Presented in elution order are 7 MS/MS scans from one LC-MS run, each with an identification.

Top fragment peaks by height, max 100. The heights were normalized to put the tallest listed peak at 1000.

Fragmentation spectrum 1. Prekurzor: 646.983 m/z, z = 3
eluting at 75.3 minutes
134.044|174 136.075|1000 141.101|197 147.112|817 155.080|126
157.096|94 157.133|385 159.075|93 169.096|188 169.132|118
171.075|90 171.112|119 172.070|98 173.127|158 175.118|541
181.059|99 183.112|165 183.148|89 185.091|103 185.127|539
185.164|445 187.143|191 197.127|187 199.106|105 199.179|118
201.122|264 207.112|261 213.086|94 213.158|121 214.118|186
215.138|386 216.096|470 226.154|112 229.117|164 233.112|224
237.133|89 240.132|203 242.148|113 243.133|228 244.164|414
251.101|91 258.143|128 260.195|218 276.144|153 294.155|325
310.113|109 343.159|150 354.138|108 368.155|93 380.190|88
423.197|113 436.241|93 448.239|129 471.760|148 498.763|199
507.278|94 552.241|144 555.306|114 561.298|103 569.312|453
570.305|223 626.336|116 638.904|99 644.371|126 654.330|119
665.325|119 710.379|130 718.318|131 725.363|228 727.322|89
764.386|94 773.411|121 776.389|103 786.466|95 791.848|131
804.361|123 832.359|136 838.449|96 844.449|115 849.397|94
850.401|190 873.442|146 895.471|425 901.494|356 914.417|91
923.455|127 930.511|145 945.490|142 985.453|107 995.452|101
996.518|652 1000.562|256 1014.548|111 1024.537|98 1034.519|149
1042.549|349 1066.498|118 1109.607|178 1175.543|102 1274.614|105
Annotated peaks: 147.11 y1 +K | 244.16 y2 +P | 710.38 y6 | 873.44 y7 +Y | 1175.54 y10 +C[Carbamidomethyl]AA | 1274.61 y11 +V | 243.13 b2 +IE | 552.24 b5 +GDH | 665.33 b6 +I | 764.39 b7 +V | 995.45 b9 +C[Carbamidomethyl]A | 1066.50 b10 +A | 727.32 b13^2+ +YSH | 791.85 b14^2+ +E | 226.15 y2-H2O | 718.32 b13-H2O^2+ | 215.14 a2 | 310.11 internal-GDH | 354.14 internal-SHE | 380.19 internal-HEL | 423.20 internal-GDHI | 136.08 imm(Y)
Ranked matches: {"IEGDHIVC[Carbamidomethyl]AAYSHELPK": 0.99}
Organism: Sparus aurata | Stretches of unproven order: I1-E2, G3-H5, C8-A9, S12-H13

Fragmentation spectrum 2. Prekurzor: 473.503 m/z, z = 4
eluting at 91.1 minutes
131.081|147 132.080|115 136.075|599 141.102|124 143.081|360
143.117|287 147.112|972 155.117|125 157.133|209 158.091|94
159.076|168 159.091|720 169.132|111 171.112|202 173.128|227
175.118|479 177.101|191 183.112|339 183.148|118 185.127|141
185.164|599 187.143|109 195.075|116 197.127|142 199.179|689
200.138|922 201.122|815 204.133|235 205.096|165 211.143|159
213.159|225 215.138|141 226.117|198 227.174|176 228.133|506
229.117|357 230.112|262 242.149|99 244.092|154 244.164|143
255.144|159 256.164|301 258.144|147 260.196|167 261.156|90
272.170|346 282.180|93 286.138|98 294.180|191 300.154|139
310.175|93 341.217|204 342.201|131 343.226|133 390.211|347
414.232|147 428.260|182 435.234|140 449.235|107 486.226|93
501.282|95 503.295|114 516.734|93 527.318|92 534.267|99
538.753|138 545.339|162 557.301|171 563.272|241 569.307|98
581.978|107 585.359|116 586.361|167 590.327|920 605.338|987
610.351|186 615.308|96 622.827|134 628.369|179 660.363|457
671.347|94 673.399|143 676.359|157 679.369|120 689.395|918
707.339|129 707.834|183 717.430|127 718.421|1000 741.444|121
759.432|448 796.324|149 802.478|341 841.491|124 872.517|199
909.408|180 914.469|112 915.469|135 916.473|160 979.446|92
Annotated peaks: 147.11 y1 +K | 545.34 y4 +RIE | 660.36 y5 +D | 759.43 y6 +V | 872.52 y7 +L | 501.28 y8^2+ +E | 622.83 y10^2+ +DQ | 679.37 y11^2+ +I | 581.98 y15^3+ | 205.10 b2 +FG | 534.27 b5 +SNK | 258.14 y2-H2O | 177.10 a2
Ranked matches: {"FGSNKIDQELVDRIEK": 0.90}
Organism: Sparus aurata | Stretches of unproven order: S3-K5, D7-Q8, R13-E15
Probably co-isolated: AAIVSLWGK, charge 2, m/z 472.78; its peaks: 143.08 b2 | 204.13 y2 | 256.16 b3 | 390.21 y3 | 503.30 y4 | 590.33 y5 | 689.40 y6 | 802.48 y7

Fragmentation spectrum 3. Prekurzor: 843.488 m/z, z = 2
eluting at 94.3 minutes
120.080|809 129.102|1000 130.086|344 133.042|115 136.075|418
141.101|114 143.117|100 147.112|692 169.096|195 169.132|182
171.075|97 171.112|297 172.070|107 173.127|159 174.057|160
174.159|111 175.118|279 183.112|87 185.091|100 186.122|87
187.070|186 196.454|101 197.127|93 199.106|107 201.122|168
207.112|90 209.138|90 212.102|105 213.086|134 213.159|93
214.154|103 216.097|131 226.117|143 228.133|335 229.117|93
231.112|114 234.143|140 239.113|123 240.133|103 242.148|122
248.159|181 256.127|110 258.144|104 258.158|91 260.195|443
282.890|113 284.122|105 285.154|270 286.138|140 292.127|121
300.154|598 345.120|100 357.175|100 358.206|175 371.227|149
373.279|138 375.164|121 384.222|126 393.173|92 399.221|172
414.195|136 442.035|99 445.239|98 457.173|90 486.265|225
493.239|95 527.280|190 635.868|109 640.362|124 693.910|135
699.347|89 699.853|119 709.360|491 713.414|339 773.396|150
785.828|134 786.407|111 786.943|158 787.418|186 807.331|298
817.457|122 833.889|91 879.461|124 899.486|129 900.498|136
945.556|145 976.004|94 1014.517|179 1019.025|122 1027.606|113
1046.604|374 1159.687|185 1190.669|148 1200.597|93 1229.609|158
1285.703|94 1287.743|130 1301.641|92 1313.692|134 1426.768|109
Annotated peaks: 147.11 y1 +K | 260.20 y2 +L | 373.28 y3 +L | 817.46 y7 | 945.56 y8 +K | 1046.60 y9 +T | 1159.69 y10 +I | 1287.74 y11 +Q | 693.91 y12^2+ +V | 786.94 y14^2+ +GE | 171.11 b2 +IG | 300.15 b3 +E | 399.22 b4 +V | 527.28 b5 +Q | 640.36 b6 +I | 1200.60 b11 | 1313.69 b12 +L | 1426.77 b13 +L | 129.10 y1-H2O | 130.09 y1-NH3 | 635.87 y11-NH3^2+ | 143.12 a2 | 371.23 a4 | 286.14 internal-GEV | 357.18 internal-EVQ | 414.20 internal-GEVQ
Ranked matches: {"IGEVQITKDDTLLLK": 0.99}
Stretches of unproven order: D9-T11

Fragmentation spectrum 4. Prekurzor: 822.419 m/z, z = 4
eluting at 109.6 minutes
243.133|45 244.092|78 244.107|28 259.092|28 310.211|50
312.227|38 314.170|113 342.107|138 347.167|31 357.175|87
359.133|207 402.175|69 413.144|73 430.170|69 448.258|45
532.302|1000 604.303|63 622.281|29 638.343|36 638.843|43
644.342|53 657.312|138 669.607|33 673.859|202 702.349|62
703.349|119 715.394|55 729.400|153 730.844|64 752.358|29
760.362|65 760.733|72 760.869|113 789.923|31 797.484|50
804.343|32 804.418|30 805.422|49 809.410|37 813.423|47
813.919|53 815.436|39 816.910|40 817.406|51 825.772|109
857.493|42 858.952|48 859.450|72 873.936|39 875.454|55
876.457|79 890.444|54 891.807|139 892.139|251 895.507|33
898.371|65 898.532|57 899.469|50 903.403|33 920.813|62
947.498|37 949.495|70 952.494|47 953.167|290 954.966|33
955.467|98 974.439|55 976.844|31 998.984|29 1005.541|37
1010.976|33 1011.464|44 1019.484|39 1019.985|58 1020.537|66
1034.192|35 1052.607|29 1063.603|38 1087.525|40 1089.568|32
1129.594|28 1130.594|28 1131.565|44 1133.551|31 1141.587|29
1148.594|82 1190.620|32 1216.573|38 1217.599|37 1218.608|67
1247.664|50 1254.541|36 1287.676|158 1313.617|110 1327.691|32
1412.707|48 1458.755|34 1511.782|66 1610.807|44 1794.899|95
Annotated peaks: 895.51 y8 | 448.26 y8^2+ | 1063.60 y10 +PA | 532.30 y10^2+ | 638.34 y12^2+ +PD | 673.86 y13^2+ +A | 858.95 y17^2+ | 825.77 y24^3+ | 859.45 y25^3+ +T | 891.81 y26^3+ +P | 920.81 y27^3+ +S | 953.17 y28^3+ +P | 976.84 y29^3+ +A | 1034.19 y31^3+ +GD | 244.11 b2 +WG | 359.13 b3 +D | 430.17 b4 +A | 1087.53 b11-H2O | 402.18 a4 | 244.09 internal-GDA | 638.84 y12^2+ M+1 | 892.14 y26^3+ M+1
Ranked matches: {"WGDAPSPTPVPRPPDLAADAPDPAPLAGRPER": 0.90}
Organism: Sparus aurata | Stretches of unproven order: P9-D15, L16-D19, P21-D22, P23-A24, P25-R32

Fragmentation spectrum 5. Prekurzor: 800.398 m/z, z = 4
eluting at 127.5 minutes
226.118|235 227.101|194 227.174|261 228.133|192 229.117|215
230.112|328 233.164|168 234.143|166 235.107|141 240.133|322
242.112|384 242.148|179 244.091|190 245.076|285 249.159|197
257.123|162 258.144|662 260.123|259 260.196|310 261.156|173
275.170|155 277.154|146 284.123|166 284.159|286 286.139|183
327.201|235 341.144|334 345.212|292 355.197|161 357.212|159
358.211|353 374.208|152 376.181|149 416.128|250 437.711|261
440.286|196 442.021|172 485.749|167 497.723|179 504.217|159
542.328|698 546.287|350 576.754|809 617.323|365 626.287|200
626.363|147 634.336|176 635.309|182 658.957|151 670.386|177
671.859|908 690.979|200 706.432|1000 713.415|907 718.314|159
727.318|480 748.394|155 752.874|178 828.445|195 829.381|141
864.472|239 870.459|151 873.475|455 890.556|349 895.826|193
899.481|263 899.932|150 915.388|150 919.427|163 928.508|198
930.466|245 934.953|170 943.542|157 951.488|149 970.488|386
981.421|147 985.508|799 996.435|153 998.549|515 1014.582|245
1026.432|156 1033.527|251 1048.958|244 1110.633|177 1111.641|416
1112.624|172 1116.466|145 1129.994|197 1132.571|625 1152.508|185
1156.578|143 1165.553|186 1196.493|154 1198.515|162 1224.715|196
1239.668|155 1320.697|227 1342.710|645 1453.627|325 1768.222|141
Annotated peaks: 260.20 y2 +LK | 713.42 y6 | 357.21 y6^2+ | 828.45 y7 +D | 899.48 y8 +A | 998.55 y9 +V | 1111.64 y10 +I | 1224.72 y11 +L | 873.48 y16^2+ | 258.14 b3 +TGV | 437.71 b8^2+ | 1152.51 b10 +YD | 576.75 b10^2+ | 626.29 b11^2+ +V | 1453.63 b13 +SD | 727.32 b13^2+ | 658.96 b18^3+ | 829.38 b23^3+ | 864.47 y16-H2O^2+ | 240.13 b3-H2O | 718.31 b13-H2O^2+ | 284.12 internal-PGE | 286.14 internal-VAD | 341.14 internal-PEN | 635.31 internal-PGEHTL
Ranked matches: {"TGVIDHHNYDVSDPGEHTLIVADPENLLK": 0.90}
Organism: Sparus aurata | Stretches of unproven order: T1-V3, I4-N8, Y9-D10, S12-D13, P14-T18, P24-L27, L28-K29

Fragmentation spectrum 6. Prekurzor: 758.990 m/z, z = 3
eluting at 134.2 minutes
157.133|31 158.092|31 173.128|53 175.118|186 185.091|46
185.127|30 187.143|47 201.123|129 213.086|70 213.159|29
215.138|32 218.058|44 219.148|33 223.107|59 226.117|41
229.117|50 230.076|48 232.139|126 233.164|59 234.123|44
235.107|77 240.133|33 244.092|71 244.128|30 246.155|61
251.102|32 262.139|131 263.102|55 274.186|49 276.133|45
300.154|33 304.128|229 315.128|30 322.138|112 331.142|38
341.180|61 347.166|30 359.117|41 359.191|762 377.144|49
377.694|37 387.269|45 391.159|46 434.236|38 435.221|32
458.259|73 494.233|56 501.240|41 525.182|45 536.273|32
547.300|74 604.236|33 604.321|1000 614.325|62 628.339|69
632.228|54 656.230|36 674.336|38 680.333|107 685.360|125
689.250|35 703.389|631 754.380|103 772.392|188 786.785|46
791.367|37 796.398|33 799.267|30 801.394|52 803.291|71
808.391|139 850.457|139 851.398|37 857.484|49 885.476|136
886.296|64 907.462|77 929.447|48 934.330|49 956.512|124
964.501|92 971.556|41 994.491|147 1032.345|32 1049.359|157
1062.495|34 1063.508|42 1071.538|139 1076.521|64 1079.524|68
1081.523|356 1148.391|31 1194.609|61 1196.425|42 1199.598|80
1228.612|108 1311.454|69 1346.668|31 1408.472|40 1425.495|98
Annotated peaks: 175.12 y1 +R | 274.19 y2 +V | 387.27 y3 +L | 547.30 y4 +C[Carbamidomethyl] | 604.32 y5 +G | 703.39 y6 +V | 850.46 y7 +F | 964.50 y8 +N | 1079.52 y9 +D | 251.10 b2 +YS | 632.23 b5 +DEH | 689.25 b6 +G | 803.29 b7 +N | 934.33 b8 +M | 1049.36 b9 +D | 525.18 b9^2+ | 1196.43 b10 +F | 1311.45 b11 +D | 656.23 b11^2+ | 1425.50 b12 +N | 786.79 b13^2+ +F | 158.09 y1-NH3 | 1062.50 y9-NH3 | 1408.47 b12-NH3 | 223.11 a2 | 604.24 a5 | 331.14 internal-GC[Carbamidomethyl]L | 377.14 internal-FDN | 1063.51 y9-NH3 M+1
Ranked matches: {"YSDEHGNMDFDNFVGC[Carbamidomethyl]LVR": 0.99}
Organism: Sparus aurata | Stretches of unproven order: Y1-S2, D3-H5
Probably co-isolated: TGRGEIASLADQFQDDLVPDK, charge 3, m/z 759.05; its peaks: 262.14 y2 | 359.19 y3 | 458.26 y4 | 501.24 b5 | 614.33 b6 | 685.36 b7 | 772.39 b8 | 801.39 y7 | 885.48 b9 | 929.45 y8 | 956.51 b10 | 1071.54 b11 | 1076.52 y9 | 1199.60 b12 | 1346.67 b13

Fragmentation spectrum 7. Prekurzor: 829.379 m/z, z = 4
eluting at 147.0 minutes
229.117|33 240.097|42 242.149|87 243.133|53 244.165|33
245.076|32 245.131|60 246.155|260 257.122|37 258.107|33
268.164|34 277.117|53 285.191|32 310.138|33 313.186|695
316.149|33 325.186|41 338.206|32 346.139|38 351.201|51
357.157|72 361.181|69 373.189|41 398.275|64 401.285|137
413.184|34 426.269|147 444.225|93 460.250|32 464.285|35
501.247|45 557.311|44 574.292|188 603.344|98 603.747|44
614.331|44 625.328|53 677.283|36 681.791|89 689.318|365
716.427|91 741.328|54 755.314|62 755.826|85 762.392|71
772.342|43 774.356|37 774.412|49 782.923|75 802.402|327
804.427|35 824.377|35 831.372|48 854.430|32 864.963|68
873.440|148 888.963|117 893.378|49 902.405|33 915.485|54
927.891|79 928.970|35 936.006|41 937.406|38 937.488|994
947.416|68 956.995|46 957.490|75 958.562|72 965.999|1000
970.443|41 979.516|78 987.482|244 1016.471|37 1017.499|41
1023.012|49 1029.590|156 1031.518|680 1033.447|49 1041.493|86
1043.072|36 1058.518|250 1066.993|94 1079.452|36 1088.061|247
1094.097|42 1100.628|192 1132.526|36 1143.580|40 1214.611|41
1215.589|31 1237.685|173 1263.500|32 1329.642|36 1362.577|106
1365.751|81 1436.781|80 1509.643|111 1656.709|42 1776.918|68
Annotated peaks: 246.16 y2 +AR | 361.18 y3 +D | 460.25 y4 +V | 574.29 y5 +N | 689.32 y6 +D | 802.40 y7 +L | 873.44 y8 +A | 987.48 y9 +N | 1058.52 y10 +A | 1214.61 y12 +GV | 1329.64 y13 +D | 854.43 b8 | 1017.50 b9 +Y | 1132.53 b10 +D | 1362.58 b12 +DD | 681.79 b12^2+ | 1509.64 b13 +F | 1656.71 b14 +F | 893.38 b15^2+ +E | 1079.45 b19^2+ | 1041.49 y10-NH3 | 927.89 b16-H2O^2+ | 257.12 internal-ANA | 316.15 internal-SLD
Ranked matches: {"VGPDTERVYDDDFFESLDGVANALDNVDAR": 0.99}
Organism: Sparus aurata | Stretches of unproven order: V1-V8, S16-L17, A29-R30
Probably co-isolated: IAQIMGPPDQAQHAAEIISDLLR, charge 3, m/z 829.77; its peaks: 313.19 b3 | 401.29 y3 | 426.27 b4 | 557.31 b5 | 603.34 y5 | 614.33 b6 | 716.43 y6 | 1029.59 y9 | 1100.63 y10 | 1237.69 y11 | 1365.75 y12 | 1436.78 y13 | 1776.92 y16

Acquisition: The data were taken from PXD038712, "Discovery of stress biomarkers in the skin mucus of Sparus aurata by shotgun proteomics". Sample organism: Sparus aurata. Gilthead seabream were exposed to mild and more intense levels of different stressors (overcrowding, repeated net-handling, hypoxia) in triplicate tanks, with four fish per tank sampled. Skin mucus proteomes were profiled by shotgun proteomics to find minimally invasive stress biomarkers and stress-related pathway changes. Experimental condition: material: skin mucus; treatment: hypoxia. Cleaved with trypsin. The experiment used Q Exactive as its mass spectrometer.